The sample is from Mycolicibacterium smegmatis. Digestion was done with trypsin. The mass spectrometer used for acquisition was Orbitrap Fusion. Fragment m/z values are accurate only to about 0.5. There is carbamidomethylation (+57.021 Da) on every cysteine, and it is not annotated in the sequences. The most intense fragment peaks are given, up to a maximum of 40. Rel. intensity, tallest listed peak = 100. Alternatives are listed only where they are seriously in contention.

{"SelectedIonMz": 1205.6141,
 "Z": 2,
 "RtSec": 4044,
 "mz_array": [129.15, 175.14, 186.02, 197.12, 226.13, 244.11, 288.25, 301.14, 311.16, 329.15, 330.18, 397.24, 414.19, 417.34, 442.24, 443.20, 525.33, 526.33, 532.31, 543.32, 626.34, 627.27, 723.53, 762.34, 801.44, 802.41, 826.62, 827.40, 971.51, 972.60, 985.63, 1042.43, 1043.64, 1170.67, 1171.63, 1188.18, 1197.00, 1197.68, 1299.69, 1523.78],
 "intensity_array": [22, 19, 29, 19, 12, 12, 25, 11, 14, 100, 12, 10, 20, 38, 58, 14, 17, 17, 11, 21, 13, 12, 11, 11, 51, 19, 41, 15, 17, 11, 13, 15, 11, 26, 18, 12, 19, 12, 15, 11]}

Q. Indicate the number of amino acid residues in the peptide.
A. 24 residues.

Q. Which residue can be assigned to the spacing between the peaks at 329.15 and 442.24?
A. The gap equals 113.09 and corresponds to leucine or isoleucine (L/I), which has a residue mass of 113.08.

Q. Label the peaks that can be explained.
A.
| m/z | ion |
|---|---|
| 175.14 | y1 |
| 288.25 | y2 |
| 417.34 | y3 |
| 532.31 | y4 |
| 801.44 | y7 |
| 971.51 | y9 |
| 1042.43 | y10 |
| 1170.67 | y12 |
| 1523.78 | y16 |
| 762.34 | y16++ |
| 826.62 | y17++ |
| 329.15 | b3 |
| 442.24 | b4 |
| 543.32 | b5 |
| 197.12 | b2-H2O |
| 311.16 | b3-H2O |
| 525.33 | b5-H2O |
| 526.33 | b5-NH3 |
| 626.34 | b6-H2O |
| 301.14 | a3 |
| 414.19 | a4 |
| 443.20 | b4 iso1 |
| 802.41 | y7 iso1 |
| 972.60 | y9 iso1 |
| 1171.63 | y12 iso1 |

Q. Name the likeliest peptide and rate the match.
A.
* (ac)-TANITTDKPQGAGAAGLPTADELR, 99%

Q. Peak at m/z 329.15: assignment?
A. Ion: b3. m/z: 329.15. Corresponds to the first 3 residues (TAN), charge 1+.